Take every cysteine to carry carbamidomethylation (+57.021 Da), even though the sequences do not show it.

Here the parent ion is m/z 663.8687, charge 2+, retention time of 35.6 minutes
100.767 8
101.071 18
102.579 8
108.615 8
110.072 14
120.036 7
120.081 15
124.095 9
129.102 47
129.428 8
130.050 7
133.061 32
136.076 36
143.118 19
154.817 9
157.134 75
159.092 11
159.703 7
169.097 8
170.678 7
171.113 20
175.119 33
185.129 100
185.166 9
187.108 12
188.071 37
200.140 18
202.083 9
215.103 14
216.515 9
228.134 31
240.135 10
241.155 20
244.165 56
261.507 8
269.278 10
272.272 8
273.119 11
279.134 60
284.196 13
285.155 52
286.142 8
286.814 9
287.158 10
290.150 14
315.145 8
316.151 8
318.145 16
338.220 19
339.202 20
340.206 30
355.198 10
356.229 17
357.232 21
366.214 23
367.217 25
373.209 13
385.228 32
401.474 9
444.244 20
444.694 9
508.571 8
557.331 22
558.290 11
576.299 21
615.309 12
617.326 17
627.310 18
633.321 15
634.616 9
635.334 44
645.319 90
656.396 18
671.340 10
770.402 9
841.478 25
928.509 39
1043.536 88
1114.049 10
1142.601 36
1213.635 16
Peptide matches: {"LAVDSGQVLAEPK": "very strong, 99%"}
Formula: C58H99N15O20
Precursor error: +2.8 ppm
Share of listed intensity explained: 39%
Bond coverage: 10 of 12
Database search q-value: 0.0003
Protein: Ribosome hibernation promotion factor (hpf, O05886)
Location: 4-16
Precursor neutral mass: 1325.723 Da
Explained peaks:
101.071: Imm-Q
129.102: y1-18
157.134: a2
185.129: b2
244.165: y2
273.119: int(SGQ)
284.196: b3
285.155: int(GQV)
355.198: y3-18
373.209: y3
444.244: y4
557.331: y5
656.396: y6
671.340: b7
770.402: b8
841.478: y8
928.509: y9
1043.536: y10
1142.601: y11
1213.635: y12

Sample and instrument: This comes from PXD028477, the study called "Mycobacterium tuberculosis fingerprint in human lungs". Organisms in this study: Homo sapiens and Mycobacterium tuberculosis H37Rv. Recorded for this sample: material: exhaled breath condensate; extract: total protein, trypsin digest. Peptides were produced with trypsin as the protease. Tandem mass spectra were obtained on Q Exactive HF-X.